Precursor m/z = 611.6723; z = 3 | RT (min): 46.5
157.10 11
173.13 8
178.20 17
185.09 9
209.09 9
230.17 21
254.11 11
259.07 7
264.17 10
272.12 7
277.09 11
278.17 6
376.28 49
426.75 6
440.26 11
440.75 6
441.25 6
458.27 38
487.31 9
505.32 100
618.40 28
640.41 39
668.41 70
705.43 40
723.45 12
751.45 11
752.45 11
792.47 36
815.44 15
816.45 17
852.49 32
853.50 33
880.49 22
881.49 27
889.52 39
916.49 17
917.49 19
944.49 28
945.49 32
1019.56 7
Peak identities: y1 +K[TMT6plex] (376.28) | y2 +E (505.32) | y3 +I (618.40) | y4 +S (705.43) | y5 +S (792.47) | y6 +P (889.52) | b4 (458.27) | b5++ +P (278.17) | b6 +L (668.41) | b7 +M[Oxidation] (815.44) | b8 +E (944.49) | y2-H2O (487.31) | b4-H2O (440.26) | b4-NH3 (441.25) | b7-CH4SO (751.45) | b8-CH4SO (880.49) | a6 (640.41) | a8 (916.49) | internal SP-CO (157.10) | internal SP (185.09) | internal PSS-H2O (254.11) | internal M[Oxidation]E-H2O (259.07) | internal PSS (272.12) | internal M[Oxidation]E (277.09) | tag ion (230.17) | a8 iso1 (917.49) | b8 iso1 (945.49)
Likeliest peptide: RITSPLM[Oxidation]EPSSIEK[TMT6plex] (secure)
PTMs: oxidation on M7 and a TMT 6/10/11-plex tag on K14
Molecular formula: C76[13C]4H138N19[15N]O26S
Calculated monoisotopic mass: 1831.9916 Da
Mass error: +1.9 ppm
Bonds covered: 10 of 13
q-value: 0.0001
From protein: Proteasome subunit alpha type-5 (Psma5, Q9Z2U1)
Residues whose order the peaks leave open: R1-S4

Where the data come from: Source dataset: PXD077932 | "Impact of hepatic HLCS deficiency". The sample was obtained from Mus musculus. Sample details: run type: fraction series; material: liver; genotype: Hlcs floxed; time: 24 h fasted; tmt mix: eGFP-injected control and iCre-injected Hlcs liver knockout; fraction: 18. The enzyme used for digestion was trypsin. Instrument: Orbitrap Fusion Lumos; fragmentation: HCD.